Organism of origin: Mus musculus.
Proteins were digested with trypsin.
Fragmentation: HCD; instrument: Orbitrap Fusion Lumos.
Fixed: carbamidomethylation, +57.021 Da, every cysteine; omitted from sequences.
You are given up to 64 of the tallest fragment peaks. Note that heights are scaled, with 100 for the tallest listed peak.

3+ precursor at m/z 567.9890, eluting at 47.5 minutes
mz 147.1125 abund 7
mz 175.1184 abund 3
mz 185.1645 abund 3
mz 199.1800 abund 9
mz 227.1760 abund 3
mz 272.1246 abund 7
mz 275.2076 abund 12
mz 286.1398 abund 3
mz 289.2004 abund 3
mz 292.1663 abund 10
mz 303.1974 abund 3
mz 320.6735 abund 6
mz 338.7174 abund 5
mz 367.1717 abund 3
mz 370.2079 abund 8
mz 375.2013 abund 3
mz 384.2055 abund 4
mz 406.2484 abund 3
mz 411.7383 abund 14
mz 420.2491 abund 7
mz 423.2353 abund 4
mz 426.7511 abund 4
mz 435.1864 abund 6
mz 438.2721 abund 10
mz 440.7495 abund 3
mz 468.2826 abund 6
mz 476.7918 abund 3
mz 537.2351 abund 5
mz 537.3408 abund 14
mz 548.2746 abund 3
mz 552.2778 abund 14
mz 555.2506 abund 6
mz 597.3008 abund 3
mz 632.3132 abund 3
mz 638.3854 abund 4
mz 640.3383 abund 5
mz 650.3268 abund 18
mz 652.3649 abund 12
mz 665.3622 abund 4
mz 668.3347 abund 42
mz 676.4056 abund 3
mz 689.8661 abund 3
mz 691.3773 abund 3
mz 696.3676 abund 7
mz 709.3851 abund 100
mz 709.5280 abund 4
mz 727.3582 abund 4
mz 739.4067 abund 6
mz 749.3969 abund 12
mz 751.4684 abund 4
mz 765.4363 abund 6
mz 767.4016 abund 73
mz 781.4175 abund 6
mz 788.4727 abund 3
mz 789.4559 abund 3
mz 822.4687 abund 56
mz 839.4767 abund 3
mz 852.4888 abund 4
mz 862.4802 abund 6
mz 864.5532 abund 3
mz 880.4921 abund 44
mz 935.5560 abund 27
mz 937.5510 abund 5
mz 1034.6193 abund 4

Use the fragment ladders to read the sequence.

With m/z 567.9890 and charge 3+, the precursor has a neutral mass of 1700.945 Da.

Take water plus a proton (19.018) as the start and read the y series from the C-terminus:
y1 147.1125: +128.0947 = K
y2 275.2076: +128.0951 = K
y3 438.2721: +163.0645 = Y
y4 537.3408: +99.0687 = V
y5 652.3649: +115.0241 = D
y6 709.3851: +57.0202 = G
y7 822.4687: +113.0836 = L/I
y8 935.5560: +113.0873 = L/I
y9 1034.6193: +99.0633 = V
Remainder from the last y ion to MH+: 667.33 = an unresolved gap

Take a proton (1.007) as the start and read the b series from the N-terminus:
b? 367.1717: +366.1644 = an unresolved gap
b? 555.2506: +188.0789 = tentatively G + M, or S + T, order unknown
b? 668.3347: +113.0841 = L/I
b? 767.4016: +99.0669 = V
b? 880.4921: +113.0905 = L/I

These singly charged ions give only part of the sequence: [366.1644 Da][188.0789 Da]LVLLGDVYKK. L stands for leucine or isoleucine, which have the same mass.

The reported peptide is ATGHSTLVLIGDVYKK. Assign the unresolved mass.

366.1644 = ATGH (calculated 366.165)
188.0789 = ST (calculated 188.080)
The peptide's calculated mass is 1700.946 Da.

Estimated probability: 0.99
Labelled peaks:
y1 147.11
y2 275.21
y3 438.27
y4 537.34
y5 652.36
y6 709.39
y7 822.47
y7++ 411.74
y8 935.56
y8++ 468.28
y9 1034.62
y14++ 765.44
b4 367.17
b6 555.25
b7 668.33
b8 767.40
b8++ 384.21
b9 880.49
b9++ 440.75
y6-H2O 691.38
b6-H2O 537.24
b7-H2O 650.33
b8-H2O 749.40
b8-H2O++ 375.20
b9-H2O 862.48
a7 640.34
a8 739.41
a9 852.49
internal LI-CO 199.18
internal LI 227.18
internal GDV 272.12
internal IGD 286.14
internal YK 292.17
internal GDVY 435.19